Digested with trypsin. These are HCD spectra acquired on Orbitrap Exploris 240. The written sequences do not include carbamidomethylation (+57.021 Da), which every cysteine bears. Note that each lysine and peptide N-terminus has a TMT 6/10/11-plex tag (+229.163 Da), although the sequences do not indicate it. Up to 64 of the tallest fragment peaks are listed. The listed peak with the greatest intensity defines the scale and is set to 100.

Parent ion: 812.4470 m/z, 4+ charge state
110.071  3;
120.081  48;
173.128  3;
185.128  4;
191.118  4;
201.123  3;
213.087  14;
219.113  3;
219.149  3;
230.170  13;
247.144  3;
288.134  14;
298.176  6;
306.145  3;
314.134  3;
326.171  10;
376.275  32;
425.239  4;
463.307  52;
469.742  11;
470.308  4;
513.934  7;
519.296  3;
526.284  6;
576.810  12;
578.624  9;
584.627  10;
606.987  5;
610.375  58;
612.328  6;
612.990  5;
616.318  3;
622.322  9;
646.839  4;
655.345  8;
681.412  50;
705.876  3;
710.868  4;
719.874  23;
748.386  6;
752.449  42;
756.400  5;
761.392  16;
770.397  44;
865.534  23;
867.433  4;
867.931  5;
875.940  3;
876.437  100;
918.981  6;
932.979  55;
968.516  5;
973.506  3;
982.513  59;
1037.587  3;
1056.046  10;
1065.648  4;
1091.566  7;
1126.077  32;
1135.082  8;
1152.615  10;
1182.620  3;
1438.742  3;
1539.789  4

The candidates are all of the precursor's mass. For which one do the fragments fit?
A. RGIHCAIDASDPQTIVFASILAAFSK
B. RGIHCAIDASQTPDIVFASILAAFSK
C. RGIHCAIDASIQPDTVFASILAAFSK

B, RGIHCAIDASQTPDIVFASILAAFSK.

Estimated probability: 0.99
Matched peaks:
110.071	Imm-H
120.081	Imm-F
173.128	int SI-CO
185.128	int AI
191.118	int FA-CO
201.123	int SI
213.087	int PD
219.113	int FA
219.149	int VF-CO
230.170	cleaved tag
247.144	int VF
288.134	int FAS-H2O
306.145	int FAS
314.134	int TPD
326.171	int PDI
376.275	y(1)
425.239	int PDIV
463.307	y(2)
513.934	b(12)³⁺
519.296	b(7)²⁺
576.810	b(8)²⁺
584.627	b(14)³⁺
610.375	y(3)
612.328	b(9)²⁺
622.322	b(15)³⁺
646.839	b(10)-H2O²⁺
655.345	b(16)³⁺
681.412	y(4)
710.868	b(11)-H2O²⁺
719.874	b(11)²⁺
752.449	y(5)
761.392	b(12)-H2O²⁺
770.397	b(12)²⁺
865.534	y(6)
867.433	b(14)-H2O²⁺
867.931	b(14)-NH3²⁺
876.437	b(14)²⁺
932.979	b(15)²⁺
973.506	b(16)-H2O²⁺
982.513	b(16)²⁺
1037.587	b(7)
1056.046	b(17)²⁺
1065.648	y(8)
1091.566	b(18)²⁺
1126.077	b(19)-H2O²⁺
1135.082	b(19)²⁺
1152.615	b(8)
1182.620	b(20)-H2O²⁺
1438.742	b(11)
1539.789	b(12)